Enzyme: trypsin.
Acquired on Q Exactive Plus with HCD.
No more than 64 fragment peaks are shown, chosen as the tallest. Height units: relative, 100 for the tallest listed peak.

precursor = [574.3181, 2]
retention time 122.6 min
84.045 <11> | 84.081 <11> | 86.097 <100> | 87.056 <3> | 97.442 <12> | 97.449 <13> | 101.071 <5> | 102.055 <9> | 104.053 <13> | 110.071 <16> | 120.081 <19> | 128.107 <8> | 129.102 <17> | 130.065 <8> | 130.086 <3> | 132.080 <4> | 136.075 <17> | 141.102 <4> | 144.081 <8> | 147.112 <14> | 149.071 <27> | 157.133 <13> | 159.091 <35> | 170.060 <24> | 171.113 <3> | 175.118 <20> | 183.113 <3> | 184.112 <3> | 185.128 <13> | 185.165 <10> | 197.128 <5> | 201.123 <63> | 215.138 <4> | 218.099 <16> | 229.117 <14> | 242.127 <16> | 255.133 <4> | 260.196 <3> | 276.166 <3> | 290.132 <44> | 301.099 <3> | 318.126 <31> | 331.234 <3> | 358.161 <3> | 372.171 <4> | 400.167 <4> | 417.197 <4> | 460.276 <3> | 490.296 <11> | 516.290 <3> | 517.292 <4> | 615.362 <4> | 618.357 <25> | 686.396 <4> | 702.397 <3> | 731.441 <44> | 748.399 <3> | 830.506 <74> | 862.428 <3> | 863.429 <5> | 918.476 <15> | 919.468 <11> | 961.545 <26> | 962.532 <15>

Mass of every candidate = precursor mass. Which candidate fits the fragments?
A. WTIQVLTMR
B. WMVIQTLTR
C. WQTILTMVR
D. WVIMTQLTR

Choice B, WMVIQTLTR. Matched b and y ions by option: 2 for A, 9 for B, 2 for C and 4 for D.

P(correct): 0.99
Ions assigned:
mz,ion
84.045,immonium Q-17
86.097,immonium L/I
101.071,immonium Q
104.053,immonium M
159.091,immonium W
175.118,y1
197.128,int(TL-18)
215.138,int(TL)
276.166,y2
290.132,a2
318.126,b2
417.197,b3
490.296,y4
618.357,y5
731.441,y6
830.506,y7
961.545,y8
Probable co-eluting peptide: DLSEELEALK/2 at m/z 573.80, with y1 147.112, b2 229.117, y2 260.196, y3 331.234, y4 460.276, y6 702.397, y8 918.476